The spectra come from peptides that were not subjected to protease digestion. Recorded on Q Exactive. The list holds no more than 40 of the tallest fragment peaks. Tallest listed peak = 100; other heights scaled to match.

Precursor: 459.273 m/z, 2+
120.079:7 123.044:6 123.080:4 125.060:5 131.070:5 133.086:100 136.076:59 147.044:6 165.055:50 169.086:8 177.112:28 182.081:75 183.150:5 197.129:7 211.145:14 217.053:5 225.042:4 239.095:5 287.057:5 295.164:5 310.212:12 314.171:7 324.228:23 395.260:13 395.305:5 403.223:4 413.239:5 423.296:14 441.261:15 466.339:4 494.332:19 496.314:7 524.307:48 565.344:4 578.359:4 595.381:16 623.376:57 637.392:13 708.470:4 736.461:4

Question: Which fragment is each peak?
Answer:
136.076 → Y immonium
182.081 → y1
197.129 → b2
295.164 → y2
310.212 → b3
314.171 → internal LAE
324.228 → internal PLL
423.296 → b4
466.339 → a5
494.332 → b5
524.307 → internal PLLAE
595.381 → a6
623.376 → b6
637.392 → internal PLLAEI
708.470 → a7
736.461 → b7

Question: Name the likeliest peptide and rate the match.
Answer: VPLLAEIY
Confidence: confident, 99%

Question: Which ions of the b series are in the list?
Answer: b2, b3, b4, b5, b6 and b7.